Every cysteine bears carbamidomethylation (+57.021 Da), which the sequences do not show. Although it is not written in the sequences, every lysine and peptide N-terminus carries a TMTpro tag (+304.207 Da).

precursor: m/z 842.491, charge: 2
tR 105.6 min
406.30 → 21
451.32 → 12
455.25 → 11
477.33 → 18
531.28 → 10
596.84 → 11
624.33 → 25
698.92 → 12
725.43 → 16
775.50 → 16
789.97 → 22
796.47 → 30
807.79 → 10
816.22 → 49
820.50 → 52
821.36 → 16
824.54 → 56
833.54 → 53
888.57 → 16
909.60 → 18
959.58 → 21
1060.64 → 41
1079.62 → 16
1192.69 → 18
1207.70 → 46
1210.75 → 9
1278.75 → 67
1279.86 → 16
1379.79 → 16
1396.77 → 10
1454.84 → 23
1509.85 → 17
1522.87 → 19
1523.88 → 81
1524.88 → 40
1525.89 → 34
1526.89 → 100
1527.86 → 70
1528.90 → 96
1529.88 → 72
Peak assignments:
- 1278.75: y(11)
- 833.54: parent-H2O^2+
- 1207.70: y(10)
- 1060.64: y(9)
- 796.47: b(5)
- 624.33: b(3)
- 406.30: b(1)
- 959.58: y(8)
- 1192.69: b(9)-H2O
- 477.33: b(2)
- 909.60: b(6)
- 1509.85: b(11)
- 775.50: y(6)
- 888.57: y(7)
- 725.43: b(4)
- 1079.62: b(8)-H2O
- 1279.86: y(11) 13C
- 1396.77: b(10)
- 531.28: y(9)^2+
- 1210.75: b(9)
Peptide candidates:
1. TAFTALSTLWLR	high, 99%
Modified residues: only the fixed ones; Theoretical neutral mass: 1682.9680 Da; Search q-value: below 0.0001; Protein match: Alpha-N-acetylglucosaminidase (KY5_2214, A0A291Q6K1); Taxon: Streptomyces formicae; Order not shown by the fragments: S7-L9

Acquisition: organism=Streptomyces formicae. Conditions of this sample: material: whole-cell biomass; medium: SFM agar; time: 5 days growth. The protease used was trypsin. Fragmentation was carried out by CID, with Orbitrap Eclipse as the instrument. Fragment tolerance: 0.5 m/z.